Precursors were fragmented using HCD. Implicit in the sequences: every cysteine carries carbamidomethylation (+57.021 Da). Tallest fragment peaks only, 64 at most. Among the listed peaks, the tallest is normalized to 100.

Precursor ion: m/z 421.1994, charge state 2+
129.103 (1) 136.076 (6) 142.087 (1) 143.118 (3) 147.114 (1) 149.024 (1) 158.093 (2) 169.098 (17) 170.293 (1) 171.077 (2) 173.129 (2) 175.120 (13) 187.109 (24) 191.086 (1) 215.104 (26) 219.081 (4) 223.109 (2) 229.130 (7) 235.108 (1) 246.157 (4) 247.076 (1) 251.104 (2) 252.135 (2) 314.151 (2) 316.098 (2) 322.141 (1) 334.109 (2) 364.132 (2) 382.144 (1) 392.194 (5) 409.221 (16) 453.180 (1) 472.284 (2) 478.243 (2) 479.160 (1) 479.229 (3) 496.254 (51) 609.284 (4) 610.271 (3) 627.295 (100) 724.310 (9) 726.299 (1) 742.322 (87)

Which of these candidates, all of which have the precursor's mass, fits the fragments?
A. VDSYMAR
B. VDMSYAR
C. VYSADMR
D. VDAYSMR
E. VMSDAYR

Choice B, VDMSYAR.

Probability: 0.99
Assigned peaks: 136.076 (immonium Y), 158.093 (y1-NH3), 175.120 (y1), 187.109 (a2), 191.086 (int. MS-CO), 215.104 (b2), 219.081 (int. MS), 223.109 (int. SY-CO), 229.130 (y2-NH3), 235.108 (int. YA), 246.157 (y2), 247.076 (int. DM), 251.104 (int. SY), 314.151 (y5²⁺), 316.098 (int. DMS-H2O), 322.141 (int. SYA), 334.109 (int. DMS), 364.132 (int. MSY-H2O), 382.144 (int. MSY), 392.194 (y3-NH3), 409.221 (y3), 453.180 (int. MSYA), 478.243 (y4-H2O), 479.229 (y4-NH3), 496.254 (y4), 609.284 (y5-H2O), 610.271 (y5-NH3), 627.295 (y5), 724.310 (y6-H2O), 742.322 (y6)